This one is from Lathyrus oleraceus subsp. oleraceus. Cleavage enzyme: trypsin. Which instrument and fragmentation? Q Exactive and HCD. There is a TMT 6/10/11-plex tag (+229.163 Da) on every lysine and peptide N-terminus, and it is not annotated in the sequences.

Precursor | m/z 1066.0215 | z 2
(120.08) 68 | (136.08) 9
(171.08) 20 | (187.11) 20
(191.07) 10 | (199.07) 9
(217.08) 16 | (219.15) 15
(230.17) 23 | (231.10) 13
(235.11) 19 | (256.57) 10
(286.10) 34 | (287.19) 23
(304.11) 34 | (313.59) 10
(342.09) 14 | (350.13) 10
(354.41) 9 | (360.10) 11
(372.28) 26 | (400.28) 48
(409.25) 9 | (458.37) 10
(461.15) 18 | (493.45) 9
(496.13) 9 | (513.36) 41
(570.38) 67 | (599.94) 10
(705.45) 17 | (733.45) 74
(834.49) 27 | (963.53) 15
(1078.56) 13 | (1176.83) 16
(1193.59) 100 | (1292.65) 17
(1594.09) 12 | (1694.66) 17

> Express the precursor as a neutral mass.
2130.028 Da. Working: subtract the proton mass 1.00728 from the m/z, then multiply by 2.

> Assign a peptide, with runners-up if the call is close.
GILGYTEDDVVSTDFVGD (99%)

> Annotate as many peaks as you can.
1193.59 b9 | 733.45 b5 | 120.08 immonium F | 570.38 b4 | 400.28 b2 | 513.36 b3 | 304.11 internal STD | 286.10 internal STD-H2O | 834.49 b6 | 372.28 a2 | 287.19 b1 | 230.17 cleaved tag | 187.11 internal VS | 461.15 internal TEDD | 705.45 a5 | 1292.65 b10 | 217.08 internal TD | 963.53 b7 | 342.09 internal EDD-H2O | 1078.56 b8 | 231.10 internal TE | 360.10 internal EDD | 191.07 y2 | 199.07 internal TD-H2O | 136.08 immonium Y

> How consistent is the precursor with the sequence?
A theoretical m/z of 1066.0177 puts the error at +3.6 ppm.

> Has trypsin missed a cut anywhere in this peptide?
No.

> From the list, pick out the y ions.
y2.